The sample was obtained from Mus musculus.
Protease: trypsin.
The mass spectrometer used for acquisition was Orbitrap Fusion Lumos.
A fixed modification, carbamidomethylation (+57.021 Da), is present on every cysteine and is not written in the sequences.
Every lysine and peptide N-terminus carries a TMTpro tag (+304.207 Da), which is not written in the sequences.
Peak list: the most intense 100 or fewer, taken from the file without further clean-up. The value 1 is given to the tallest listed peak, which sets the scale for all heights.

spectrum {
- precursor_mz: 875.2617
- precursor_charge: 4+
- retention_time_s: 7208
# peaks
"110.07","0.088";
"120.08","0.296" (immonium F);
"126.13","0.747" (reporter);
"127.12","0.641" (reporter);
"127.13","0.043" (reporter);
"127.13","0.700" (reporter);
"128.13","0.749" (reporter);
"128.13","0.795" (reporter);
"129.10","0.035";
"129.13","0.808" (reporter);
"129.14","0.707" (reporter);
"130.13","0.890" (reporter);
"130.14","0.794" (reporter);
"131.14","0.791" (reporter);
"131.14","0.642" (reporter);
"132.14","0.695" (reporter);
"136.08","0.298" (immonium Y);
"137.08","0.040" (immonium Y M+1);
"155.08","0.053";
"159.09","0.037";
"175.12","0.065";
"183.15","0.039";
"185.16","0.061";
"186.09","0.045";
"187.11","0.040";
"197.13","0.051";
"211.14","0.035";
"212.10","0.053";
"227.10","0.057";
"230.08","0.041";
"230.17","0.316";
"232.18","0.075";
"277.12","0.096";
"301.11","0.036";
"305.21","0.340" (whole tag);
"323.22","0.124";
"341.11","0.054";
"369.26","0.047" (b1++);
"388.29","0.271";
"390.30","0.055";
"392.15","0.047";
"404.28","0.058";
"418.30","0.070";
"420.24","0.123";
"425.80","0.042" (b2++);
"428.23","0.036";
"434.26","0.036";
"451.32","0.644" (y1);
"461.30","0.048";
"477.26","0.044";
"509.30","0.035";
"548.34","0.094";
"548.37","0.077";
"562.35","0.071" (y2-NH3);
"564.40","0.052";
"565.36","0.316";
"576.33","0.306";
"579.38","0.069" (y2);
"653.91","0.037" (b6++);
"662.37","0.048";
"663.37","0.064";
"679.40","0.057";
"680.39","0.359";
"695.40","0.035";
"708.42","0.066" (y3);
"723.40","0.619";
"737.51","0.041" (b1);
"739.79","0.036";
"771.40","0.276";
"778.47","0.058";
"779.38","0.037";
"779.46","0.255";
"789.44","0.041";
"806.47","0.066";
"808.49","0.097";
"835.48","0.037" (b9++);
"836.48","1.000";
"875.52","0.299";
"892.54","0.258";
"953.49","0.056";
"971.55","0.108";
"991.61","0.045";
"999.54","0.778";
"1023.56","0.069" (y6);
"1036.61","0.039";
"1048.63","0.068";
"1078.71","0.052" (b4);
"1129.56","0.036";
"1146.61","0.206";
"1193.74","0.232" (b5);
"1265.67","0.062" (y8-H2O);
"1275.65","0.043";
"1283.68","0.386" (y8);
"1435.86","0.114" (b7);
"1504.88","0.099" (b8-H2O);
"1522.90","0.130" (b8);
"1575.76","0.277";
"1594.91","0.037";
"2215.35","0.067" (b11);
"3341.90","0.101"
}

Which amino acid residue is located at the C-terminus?
Lysine, K.

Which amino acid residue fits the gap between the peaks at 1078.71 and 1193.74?
Taking the difference yields 115.03, in agreement with aspartate (D), residue mass 115.03.

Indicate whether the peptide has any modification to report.
Nope.

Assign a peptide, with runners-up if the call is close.
1. KLVEDLESFLKPYSVEEQK [near certain]

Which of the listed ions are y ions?
y1, y2, y3, y6 and y8.

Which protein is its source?
Sodium/potassium-transporting ATPase subunit beta-3 (Atp1b3, P97370), residues 105 to 123.